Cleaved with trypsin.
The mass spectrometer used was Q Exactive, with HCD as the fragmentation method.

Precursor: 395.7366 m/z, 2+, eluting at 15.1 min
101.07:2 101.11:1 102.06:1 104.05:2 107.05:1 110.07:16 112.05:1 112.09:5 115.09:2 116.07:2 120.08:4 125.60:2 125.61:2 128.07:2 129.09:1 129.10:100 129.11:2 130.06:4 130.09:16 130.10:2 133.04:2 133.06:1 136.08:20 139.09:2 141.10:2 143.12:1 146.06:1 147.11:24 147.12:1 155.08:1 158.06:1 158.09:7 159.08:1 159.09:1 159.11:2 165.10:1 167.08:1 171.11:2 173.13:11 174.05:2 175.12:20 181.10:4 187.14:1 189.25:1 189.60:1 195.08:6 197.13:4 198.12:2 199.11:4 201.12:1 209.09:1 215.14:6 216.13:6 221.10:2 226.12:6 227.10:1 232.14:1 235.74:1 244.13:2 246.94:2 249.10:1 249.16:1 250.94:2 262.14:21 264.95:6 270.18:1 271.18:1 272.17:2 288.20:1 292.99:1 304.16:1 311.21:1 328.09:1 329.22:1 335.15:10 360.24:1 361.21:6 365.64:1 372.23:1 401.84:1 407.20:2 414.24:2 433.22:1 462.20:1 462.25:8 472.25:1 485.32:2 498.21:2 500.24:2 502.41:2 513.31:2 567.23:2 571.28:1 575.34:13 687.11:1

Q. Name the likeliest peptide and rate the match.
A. {"SKLTVDK": "high, 98%"}

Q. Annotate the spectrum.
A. 101.11 (imm. K) | 129.10 (y1-H2O) | 130.09 (y1-NH3) | 147.11 (y1) | 198.12 (b2-H2O) | 199.11 (b2-NH3) | 216.13 (b2) | 244.13 (y2-H2O) | 262.14 (y2) | 311.21 (b3-H2O) | 329.22 (b3) | 361.21 (y3) | 462.25 (y4) | 575.34 (y5)